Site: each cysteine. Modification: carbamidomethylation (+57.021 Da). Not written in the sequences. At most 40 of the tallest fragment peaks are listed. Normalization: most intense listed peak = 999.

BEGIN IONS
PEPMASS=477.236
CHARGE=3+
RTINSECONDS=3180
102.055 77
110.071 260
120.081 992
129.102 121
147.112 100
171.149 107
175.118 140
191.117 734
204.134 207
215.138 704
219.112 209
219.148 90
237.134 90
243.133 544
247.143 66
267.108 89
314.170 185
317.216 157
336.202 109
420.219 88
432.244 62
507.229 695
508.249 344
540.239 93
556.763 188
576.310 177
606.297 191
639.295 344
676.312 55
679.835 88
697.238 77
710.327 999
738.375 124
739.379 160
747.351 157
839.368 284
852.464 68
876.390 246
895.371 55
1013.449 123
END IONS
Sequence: AFVVHEAEDDLGK, probability 99%
Formula: C63H96N16O22
Observed mass: 1428.686 Da
Peak identities:
- 120.081: immonium F
- 191.117: a2+
- 507.229: y9++
- 110.071: immonium H
- 876.390: y8+
- 219.112: b2+
- 204.134: y2+
- 606.297: y11++
- 556.763: y10++
- 317.216: y3+
- 747.351: y7+
- 1013.449: y9+
- 129.102: y1-H2O+
- 336.202: int(VVH)
- 147.112: y1+
- 219.148: int(FV-CO)
- 237.134: int(VH)
- 267.108: int(HE)
- 679.835: y12++
- 102.055: immonium E
- 247.143: int(FV)
- 432.244: y4+
- 676.312: y6+
Probably co-isolated: SSIHDVVLVGGSTR, 3+, precursor 476.26. Ions: y1+ 175.118, y4+ 420.219, b5+ 540.239, y6+ 576.310, b7+ 738.375

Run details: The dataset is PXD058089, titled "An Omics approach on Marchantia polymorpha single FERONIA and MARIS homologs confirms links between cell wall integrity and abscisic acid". Sample: Marchantia polymorpha. Experimental condition: run type: fraction series; material: thallus with rhizoids; pooled conditions: Tak-1, Tak-2, Mpfer-1, Mpmri-1; extract: strong cation exchange fractionation; fraction: SCX fraction 8. Digestion: trypsin. Fragmentation by HCD; spectra measured on Q Exactive Plus.